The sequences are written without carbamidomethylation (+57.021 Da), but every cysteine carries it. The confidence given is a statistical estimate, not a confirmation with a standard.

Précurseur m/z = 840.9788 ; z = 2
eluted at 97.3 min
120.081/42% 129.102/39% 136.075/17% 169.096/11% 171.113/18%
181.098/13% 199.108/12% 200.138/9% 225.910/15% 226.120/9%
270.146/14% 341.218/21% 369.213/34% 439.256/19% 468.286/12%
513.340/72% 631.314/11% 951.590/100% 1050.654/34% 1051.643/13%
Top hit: FDPTAVVPELVPAVVK
Estimated probability: 0.60
What each peak is: 120.081 -> immonium F, 129.102 -> y1-H2O, 169.096 -> int. PA, 171.113 -> int. AV, 181.098 -> int. PT-H2O, 199.108 -> int. PT, 270.146 -> int. PTA, 369.213 -> int. PTAV, 439.256 -> int. VPEL, 513.340 -> y5, 631.314 -> b6, 951.590 -> y9, 1050.654 -> y10

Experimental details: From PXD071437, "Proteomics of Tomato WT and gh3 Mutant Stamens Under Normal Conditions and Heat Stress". Species: Solanum lycopersicum. Sample details: strain: Micro-Tom; material: stamens from 10 mm floral buds. Proteins were subjected to digestion with trypsin. Data acquired on Q Exactive.